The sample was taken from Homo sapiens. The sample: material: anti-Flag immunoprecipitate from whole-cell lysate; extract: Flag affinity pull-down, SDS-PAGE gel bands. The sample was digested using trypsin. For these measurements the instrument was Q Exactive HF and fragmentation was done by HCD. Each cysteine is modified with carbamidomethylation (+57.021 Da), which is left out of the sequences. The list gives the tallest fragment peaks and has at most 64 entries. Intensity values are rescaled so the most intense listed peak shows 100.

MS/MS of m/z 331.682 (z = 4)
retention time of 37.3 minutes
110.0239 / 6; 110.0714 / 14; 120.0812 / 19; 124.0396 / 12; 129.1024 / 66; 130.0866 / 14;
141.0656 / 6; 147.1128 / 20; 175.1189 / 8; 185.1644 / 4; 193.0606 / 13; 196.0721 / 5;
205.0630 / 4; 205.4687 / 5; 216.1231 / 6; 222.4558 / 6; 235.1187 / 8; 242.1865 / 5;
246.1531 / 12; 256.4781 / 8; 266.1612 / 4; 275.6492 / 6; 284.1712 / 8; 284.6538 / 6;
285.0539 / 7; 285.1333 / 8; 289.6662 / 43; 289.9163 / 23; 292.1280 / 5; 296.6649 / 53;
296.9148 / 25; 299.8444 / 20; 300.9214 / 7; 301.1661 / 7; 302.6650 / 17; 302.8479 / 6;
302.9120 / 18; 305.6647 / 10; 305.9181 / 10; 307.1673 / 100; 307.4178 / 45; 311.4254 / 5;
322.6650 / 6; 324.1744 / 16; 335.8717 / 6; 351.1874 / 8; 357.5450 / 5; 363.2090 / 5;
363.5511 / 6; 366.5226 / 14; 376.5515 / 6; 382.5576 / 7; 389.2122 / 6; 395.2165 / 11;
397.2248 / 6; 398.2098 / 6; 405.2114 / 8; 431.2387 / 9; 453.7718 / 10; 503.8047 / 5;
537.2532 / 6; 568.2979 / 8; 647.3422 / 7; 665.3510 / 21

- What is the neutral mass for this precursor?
  Multiplying (m/z − 1.00728) by 4 gives a neutral mass of 1322.699 Da.

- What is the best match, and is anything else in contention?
  NGM[Oxidation]VLKPHFHK, secure, 99%

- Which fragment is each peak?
  129.10 is y1-H2O, 665.35 is y5, 147.11 is y1, 120.08 is Imm-F, 110.07 is Imm-H, 130.09 is y1-NH3, 453.77 is y7^2+, 431.24 is y3, 284.17 is y2, 568.30 is y4, 222.46 is y5^3+, 284.65 is y4^2+, 302.85 is y7^3+, 216.12 is y3^2+, 397.22 is y6^2+, 335.87 is y8^3+, 266.16 is y2-H2O

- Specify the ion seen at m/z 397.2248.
  The peak at m/z 397.2248 is y6^2+: the last 6 residues (KPHFHK), charge 2+.

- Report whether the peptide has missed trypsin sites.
  No missed sites.

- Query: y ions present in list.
  y1, y2, y3, y4, y5, y6, y7 and y8.

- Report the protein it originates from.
  Large ribosomal subunit protein eL13 (RPL13, P26373), residues 6 to 16.